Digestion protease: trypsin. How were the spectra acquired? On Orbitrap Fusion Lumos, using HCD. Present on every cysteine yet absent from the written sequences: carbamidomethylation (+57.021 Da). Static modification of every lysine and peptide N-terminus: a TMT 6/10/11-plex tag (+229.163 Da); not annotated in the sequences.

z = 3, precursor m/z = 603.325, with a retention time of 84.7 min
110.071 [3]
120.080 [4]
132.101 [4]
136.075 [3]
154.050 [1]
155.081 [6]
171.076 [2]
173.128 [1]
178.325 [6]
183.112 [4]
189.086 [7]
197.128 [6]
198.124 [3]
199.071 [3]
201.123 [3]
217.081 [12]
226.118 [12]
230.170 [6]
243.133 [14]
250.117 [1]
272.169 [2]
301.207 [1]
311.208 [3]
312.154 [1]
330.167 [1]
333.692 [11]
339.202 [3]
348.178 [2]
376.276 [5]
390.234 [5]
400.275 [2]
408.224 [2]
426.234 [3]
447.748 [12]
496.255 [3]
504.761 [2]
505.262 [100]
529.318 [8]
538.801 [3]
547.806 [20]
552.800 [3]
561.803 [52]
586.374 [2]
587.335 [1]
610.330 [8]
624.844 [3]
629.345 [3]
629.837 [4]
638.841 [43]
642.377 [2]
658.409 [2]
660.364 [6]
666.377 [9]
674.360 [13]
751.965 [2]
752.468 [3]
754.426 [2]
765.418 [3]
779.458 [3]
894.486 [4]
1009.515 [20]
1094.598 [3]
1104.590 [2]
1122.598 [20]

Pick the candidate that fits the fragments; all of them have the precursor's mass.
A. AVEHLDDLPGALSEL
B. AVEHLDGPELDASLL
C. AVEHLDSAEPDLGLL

Candidate A, AVEHLDDLPGALSEL.

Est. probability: 99%
Fragment matches:
132.101	y1
348.178	y3
301.207	b1
400.275	b2
529.318	b3
666.377	b4
333.692	b4^2+
779.458	b5
390.234	b5^2+
894.486	b6
447.748	b6^2+
1009.515	b7
505.262	b7^2+
1122.598	b8
561.803	b8^2+
610.330	b9^2+
638.841	b10^2+
674.360	b11^2+
243.133	y2-H2O
330.167	y3-H2O
496.255	b7-H2O^2+
1104.590	b8-H2O
552.800	b8-H2O^2+
629.837	b10-H2O^2+
765.418	b13-H2O^2+
1094.598	a8
155.081	internal PG
173.128	internal LS-CO
183.112	internal LS-H2O
189.086	internal SE-CO
199.071	internal SE-H2O
201.123	internal LS
217.081	internal SE
226.118	internal PGA
339.202	internal LPGA
426.234	internal PGALS
110.071	immonium H
230.170	whole tag